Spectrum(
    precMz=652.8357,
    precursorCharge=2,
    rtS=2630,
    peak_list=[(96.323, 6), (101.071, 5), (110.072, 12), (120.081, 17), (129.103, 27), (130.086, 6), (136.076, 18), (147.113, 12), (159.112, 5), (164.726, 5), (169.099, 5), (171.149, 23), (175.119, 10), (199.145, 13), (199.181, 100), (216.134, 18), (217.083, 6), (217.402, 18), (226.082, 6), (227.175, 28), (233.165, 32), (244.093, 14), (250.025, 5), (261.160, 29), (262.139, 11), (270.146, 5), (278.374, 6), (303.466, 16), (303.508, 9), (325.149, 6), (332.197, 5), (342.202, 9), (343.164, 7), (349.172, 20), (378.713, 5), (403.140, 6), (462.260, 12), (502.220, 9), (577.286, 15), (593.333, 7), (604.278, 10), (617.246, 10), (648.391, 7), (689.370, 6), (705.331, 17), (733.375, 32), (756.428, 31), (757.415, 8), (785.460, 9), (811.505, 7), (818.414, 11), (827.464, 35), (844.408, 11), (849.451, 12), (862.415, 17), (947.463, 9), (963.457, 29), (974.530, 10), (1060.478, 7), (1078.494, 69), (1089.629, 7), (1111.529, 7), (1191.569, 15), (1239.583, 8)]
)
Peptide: LLDTEGVDISKD
Confidence: 0.99
Alternatives: none
Modified residues: none; Formula: C55H93N13O23; Monoisotopic mass: 1303.6507 Da; Backbone bonds with an ion: 9 of 11; Protein: RE62284p (Ced-12, Q8MS15); Location: 696-707; Protein's organism: Drosophila melanogaster; Precursor neutral mass: 1303.657 Da; Residues the ladder does not order: G6-V7, K11-D12
Peaks accounted for: a2 199.181, y10 1078.494, y7 733.375, y9 963.457, b2 227.175, y3 349.172, y8 862.415, y5 577.286, y11 1191.569, y4 462.260, y8-H2O 844.408, y2 262.139, b3 342.202, y10-H2O 1060.478

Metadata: The sample was obtained from Drosophila melanogaster. Experimental condition: material: cultured cells; medium: Schneider's Drosophila medium; time: 48 h. Digestion protease: trypsin. Setup: Q Exactive HF, HCD.